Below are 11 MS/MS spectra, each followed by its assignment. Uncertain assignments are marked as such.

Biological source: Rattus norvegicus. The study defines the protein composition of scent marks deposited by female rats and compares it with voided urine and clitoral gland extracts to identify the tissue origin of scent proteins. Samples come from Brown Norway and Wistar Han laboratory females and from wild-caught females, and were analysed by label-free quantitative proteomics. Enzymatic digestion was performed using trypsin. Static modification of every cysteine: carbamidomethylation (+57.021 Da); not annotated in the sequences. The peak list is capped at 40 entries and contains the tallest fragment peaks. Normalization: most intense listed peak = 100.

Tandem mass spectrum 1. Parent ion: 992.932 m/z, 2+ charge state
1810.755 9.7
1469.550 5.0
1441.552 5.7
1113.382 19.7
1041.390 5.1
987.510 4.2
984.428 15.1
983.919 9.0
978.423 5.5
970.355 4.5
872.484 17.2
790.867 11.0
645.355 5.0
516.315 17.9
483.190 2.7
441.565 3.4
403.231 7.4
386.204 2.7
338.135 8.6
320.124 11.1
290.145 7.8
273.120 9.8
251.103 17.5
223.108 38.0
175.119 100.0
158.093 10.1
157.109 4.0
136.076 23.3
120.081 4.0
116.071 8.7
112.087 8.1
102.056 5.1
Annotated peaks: y1 175.119 | y2 290.145 | y3 403.231 | y4 516.315 | y5 645.355 | y7 872.484 | y8 987.510 | b2 251.103 | b3 338.135 | b9 1113.382 | b12 1469.550 | b15 1810.755 | y1-H2O 157.109 | y1-NH3 158.093 | y2-NH3 273.120 | y3-NH3 386.204 | b3-H2O 320.124 | b4-H2O 483.190 | a2 223.108 | a12 1441.552 | p-H2O++ 983.919 | p-NH3++ 984.428 | immonium E 102.056 | immonium R-NH3 112.087 | immonium Y 136.076
Best hit: SYSYMSQEDVQELLDR and a sodium ion in place of a proton (+21.982 Da), position not fixed by the fragments
Est. probability: 90%
Precursor neutral mass: 1983.849 Da

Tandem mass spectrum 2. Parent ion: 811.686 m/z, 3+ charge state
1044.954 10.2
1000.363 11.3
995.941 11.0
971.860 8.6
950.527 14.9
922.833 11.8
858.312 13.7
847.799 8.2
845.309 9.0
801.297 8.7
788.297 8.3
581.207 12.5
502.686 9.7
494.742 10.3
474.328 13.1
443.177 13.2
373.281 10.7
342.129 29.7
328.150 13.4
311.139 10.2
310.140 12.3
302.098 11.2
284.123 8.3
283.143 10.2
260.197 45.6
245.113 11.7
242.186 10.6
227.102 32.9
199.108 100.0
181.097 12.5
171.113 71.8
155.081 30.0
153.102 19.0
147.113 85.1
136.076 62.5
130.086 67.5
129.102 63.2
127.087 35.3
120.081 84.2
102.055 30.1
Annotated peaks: y1 147.113 | y2 260.197 | y3 373.281 | y4 474.328 | y9 950.527 | y17++ 995.941 | b2 199.108 | b3 328.150 | b4 443.177 | y1-H2O 129.102 | y1-NH3 130.086 | y2-H2O 242.186 | b2-H2O 181.097 | b3-H2O 310.140 | a2 171.113 | internal-PE 227.102 | internal-YF-CO 283.143 | internal-EDG 302.098 | internal-YF 311.139 | internal-PED 342.129 | immonium E 102.055 | immonium F 120.081 | immonium Y 136.076
Best hit: TPEDGEYFVEYDGGNTFTILK, carrying a calcium ion in place of two protons (+37.947 Da) at an undetermined site
Est. probability: 40%
Precursor neutral mass: 2432.036 Da

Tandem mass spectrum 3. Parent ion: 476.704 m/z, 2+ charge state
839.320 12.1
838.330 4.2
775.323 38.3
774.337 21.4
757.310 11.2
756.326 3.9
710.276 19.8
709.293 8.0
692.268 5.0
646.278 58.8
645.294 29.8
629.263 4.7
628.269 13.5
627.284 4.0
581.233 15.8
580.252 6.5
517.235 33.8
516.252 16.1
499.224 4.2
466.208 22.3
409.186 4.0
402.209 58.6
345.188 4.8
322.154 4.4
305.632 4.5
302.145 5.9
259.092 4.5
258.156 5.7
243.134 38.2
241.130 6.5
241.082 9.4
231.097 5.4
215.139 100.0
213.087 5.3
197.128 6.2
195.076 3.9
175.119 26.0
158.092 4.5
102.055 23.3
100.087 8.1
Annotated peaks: y1 175.119 | y2 322.154 | y3 409.186 | y4 466.208 | y5 581.233 | y6 710.276 | y7 839.320 | b2 243.134 | y1-NH3 158.092 | y2-CH4SO 258.156 | y3-CH4SO 345.188 | y4-CH4SO 402.209 | y5-CH4SO 517.235 | y6-CH4SO 646.278 | y6-H2O 692.268 | y7-CH4SO 775.323 | a2 215.139 | immonium E 102.055
Best hit: IEEN(deam)GSM(ox)R
Est. probability: 99%
Cleavages seen: 7 of 7; Precursor neutral mass: 951.393 Da

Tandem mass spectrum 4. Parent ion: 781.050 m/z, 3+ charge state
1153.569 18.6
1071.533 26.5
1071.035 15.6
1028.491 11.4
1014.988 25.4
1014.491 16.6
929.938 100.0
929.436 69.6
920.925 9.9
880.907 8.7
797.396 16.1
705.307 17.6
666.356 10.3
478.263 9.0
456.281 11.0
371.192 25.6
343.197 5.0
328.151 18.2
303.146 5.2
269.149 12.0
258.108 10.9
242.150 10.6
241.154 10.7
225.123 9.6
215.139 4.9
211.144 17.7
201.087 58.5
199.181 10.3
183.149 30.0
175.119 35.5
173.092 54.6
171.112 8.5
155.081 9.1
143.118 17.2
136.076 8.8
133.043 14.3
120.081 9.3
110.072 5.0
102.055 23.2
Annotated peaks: y1 175.119 | y5 666.356 | y6 797.396 | y9 1153.569 | y14++ 880.907 | y15++ 929.436 | y17++ 1014.491 | y18++ 1071.035 | b2 201.087 | b4 371.192 | y15-NH3++ 920.925 | a2 173.092 | a4 343.197 | internal-LG-CO 143.118 | internal-LG 171.112 | internal-IP-CO 183.149 | internal-IP 211.144 | internal-LT 215.139 | internal-PLE(na)EVD 705.307 | immonium E 102.055 | immonium Y 136.076 | y15++ iso1 929.938 | y17++ iso1 1014.988 | y18++ iso1 1071.533
Best hit: AELGIPLEEVDLNEMNYLTR with a sodium ion in place of a proton (+21.982 Da); the site is not settled
Est. probability: 40%
Precursor neutral mass: 2340.128 Da

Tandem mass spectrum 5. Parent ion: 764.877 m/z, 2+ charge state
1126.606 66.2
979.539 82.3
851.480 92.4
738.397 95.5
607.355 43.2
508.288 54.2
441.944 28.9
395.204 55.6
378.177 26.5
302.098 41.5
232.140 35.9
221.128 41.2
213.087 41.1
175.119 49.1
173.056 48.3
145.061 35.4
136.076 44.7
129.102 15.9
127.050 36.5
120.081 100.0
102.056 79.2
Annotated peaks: y1 175.119 | y2 232.140 | y3 395.204 | y4 508.288 | y5 607.355 | y6 738.397 | y7 851.480 | y8 979.539 | y9 1126.606 | b2 173.056 | b3 302.098 | y3-NH3 378.177 | a2 145.061 | immonium E 102.056 | immonium F 120.081 | immonium Y 136.076
Best hit: DGETFQLMVLYGR
Est. probability: 75%
Precursor neutral mass: 1527.739 Da

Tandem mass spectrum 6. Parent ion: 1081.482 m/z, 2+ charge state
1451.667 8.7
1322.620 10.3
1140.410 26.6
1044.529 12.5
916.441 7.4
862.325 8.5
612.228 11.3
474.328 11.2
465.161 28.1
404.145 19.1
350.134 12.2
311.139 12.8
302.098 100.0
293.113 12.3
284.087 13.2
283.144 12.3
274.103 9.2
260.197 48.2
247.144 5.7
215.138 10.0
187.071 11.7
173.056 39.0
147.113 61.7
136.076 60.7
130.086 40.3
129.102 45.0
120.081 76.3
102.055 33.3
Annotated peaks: y1 147.113 | y2 260.197 | y4 474.328 | y12 1451.667 | b2 173.056 | b3 302.098 | b4 465.161 | b5 612.228 | b7 862.325 | b9 1140.410 | y1-H2O 129.102 | y1-NH3 130.086 | b3-H2O 284.087 | a3 274.103 | internal-GE 187.071 | internal-TI 215.138 | internal-FV 247.144 | internal-YF-CO 283.144 | internal-EY 293.113 | internal-YF 311.139 | internal-GEY 350.134 | immonium E 102.055 | immonium F 120.081 | immonium Y 136.076
Best hit: DGEYFVEYDGENTFTILK with a sodium ion in place of a proton (+21.982 Da); the site is not settled
Est. probability: 90%
Precursor neutral mass: 2160.949 Da

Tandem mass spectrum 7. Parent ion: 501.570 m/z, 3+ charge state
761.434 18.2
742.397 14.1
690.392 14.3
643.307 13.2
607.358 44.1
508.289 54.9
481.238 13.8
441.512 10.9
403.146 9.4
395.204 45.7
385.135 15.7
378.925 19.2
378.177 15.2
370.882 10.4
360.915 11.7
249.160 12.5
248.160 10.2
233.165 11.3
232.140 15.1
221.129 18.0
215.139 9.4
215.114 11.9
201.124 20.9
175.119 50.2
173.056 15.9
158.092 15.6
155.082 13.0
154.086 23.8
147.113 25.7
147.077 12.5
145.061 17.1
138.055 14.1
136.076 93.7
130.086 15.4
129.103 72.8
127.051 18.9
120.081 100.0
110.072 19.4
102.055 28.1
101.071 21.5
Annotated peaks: y1 175.119 | y2 232.140 | y3 395.204 | y4 508.289 | y5 607.358 | b2 173.056 | b4 403.146 | y1-NH3 158.092 | y2-NH3 215.114 | y3-NH3 378.177 | y6-CH4SO 690.392 | y7-CH4SO 761.434 | b4-H2O 385.135 | a2 145.061 | immonium Q 101.071 | immonium E 102.055 | immonium F 120.081 | immonium Y 136.076
Best hit: N(deam)GETFQAM(ox)VLYGR
Est. probability: 98%
Cleavages seen: 7 of 12; Precursor neutral mass: 1501.688 Da

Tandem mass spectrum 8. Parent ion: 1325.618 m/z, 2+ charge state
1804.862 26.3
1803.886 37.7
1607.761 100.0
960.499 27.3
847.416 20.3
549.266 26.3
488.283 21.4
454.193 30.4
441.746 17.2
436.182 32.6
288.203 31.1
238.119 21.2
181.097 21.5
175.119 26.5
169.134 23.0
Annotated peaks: y1 175.119 | y2 288.203 | y4 488.283 | y7 847.416 | y8 960.499 | y14 1607.761 | y16 1803.886 | b5-H2O 454.193 | internal-SSFN 436.182
Best hit: ESGPTLDM(ox)PVPSSFNDITQ(deam)EAELR
Est. probability: 85%
Cleavages seen: 7 of 23; Protein: Beta-glucuronidase (Gusb, P06760); Organism: Rattus norvegicus; Precursor neutral mass: 2649.221 Da

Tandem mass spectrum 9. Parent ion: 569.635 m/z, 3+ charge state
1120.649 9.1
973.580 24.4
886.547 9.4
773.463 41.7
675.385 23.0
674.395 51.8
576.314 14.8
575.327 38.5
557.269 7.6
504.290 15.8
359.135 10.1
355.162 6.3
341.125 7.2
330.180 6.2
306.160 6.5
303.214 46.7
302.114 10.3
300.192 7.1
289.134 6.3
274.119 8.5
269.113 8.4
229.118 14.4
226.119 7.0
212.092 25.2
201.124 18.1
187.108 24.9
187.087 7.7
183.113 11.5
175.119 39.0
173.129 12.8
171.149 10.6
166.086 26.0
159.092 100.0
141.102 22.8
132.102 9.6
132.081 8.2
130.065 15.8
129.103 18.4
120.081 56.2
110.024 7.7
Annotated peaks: y1 175.119 | y2 303.214 | y4 504.290 | y5 575.327 | y6 674.395 | y7 773.463 | y8 886.547 | y9 973.580 | y10 1120.649 | b2 229.118 | b2-NH3 212.092 | b3-NH3 269.113 | a2 201.124 | internal-DW-CO 274.119 | internal-SIV 300.192 | internal-DW 302.114 | internal-SNK 330.180 | internal-GDW 359.135 | immonium F 120.081 | immonium W 159.092
Best hit: LN(deam)GDWFSIVVASNKR
Est. probability: 80%
Precursor neutral mass: 1705.883 Da

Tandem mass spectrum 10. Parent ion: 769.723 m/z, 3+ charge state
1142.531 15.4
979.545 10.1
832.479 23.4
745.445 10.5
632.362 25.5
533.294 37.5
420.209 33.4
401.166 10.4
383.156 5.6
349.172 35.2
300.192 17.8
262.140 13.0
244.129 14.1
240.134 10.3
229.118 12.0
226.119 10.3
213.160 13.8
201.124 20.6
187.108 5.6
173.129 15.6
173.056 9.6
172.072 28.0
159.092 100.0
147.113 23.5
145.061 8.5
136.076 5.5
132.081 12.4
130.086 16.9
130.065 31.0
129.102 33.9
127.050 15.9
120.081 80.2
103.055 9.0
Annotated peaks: y1 147.113 | y2 262.140 | y3 349.172 | y4 420.209 | y5 533.294 | y6 632.362 | y7 745.445 | y8 832.479 | y9 979.545 | b2 173.056 | b4 401.166 | b11 1142.531 | y1-H2O 129.102 | y1-NH3 130.086 | y2-H2O 244.129 | b4-H2O 383.156 | a2 145.061 | internal-NG 172.072 | internal-SI-CO 173.129 | internal-SI 201.124 | internal-IV 213.160 | internal-N(deam)L 229.118 | internal-SIV 300.192 | immonium F 120.081 | immonium W 159.092
Best hit: GN(deam)LDVDKLNGDWFSIVLASDK
Est. probability: 70%
Competing matches: GNLDVDKLN(deam)GDWFSIVLASDK 25%
The peaks do not settle the modification site.
Protein: RCG31930 (Mup4, A0A8I6A4R9); Organism: Rattus norvegicus; Precursor neutral mass: 2306.147 Da

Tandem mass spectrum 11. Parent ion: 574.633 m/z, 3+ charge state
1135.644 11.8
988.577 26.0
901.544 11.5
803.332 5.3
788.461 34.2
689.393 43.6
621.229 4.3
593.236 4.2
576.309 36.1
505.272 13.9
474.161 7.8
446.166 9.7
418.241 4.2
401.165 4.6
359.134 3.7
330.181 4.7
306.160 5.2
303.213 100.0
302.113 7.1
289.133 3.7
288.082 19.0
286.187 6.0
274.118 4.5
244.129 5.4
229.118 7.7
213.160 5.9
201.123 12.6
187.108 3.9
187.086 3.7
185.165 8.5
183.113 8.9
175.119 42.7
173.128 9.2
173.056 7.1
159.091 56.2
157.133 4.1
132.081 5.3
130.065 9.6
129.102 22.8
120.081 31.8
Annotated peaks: y1 175.119 | y2 303.213 | y3 418.241 | y4 505.272 | y5 576.309 | y6 689.393 | y7 788.461 | y8 901.544 | y9 988.577 | y10 1135.644 | b2 229.118 | b4 401.165 | y2-NH3 286.187 | b7-H2O 803.332 | a2 201.123 | internal-N(deam)G 173.056 | internal-IV-CO 185.165 | internal-IV 213.160 | internal-DK 244.129 | internal-DW-CO 274.118 | internal-N(deam)GD 288.082 | internal-DW 302.113 | internal-GDW 359.134 | internal-N(deam)GDW 474.161 | immonium F 120.081 | immonium W 159.091
Best hit: LN(deam)GDWFSIVLASDKR
Est. probability: 98%
Cleavages seen: 12 of 14; Protein: RCG31930 (Mup4, A0A8I6A4R9); Organism: Rattus norvegicus; Precursor neutral mass: 1720.877 Da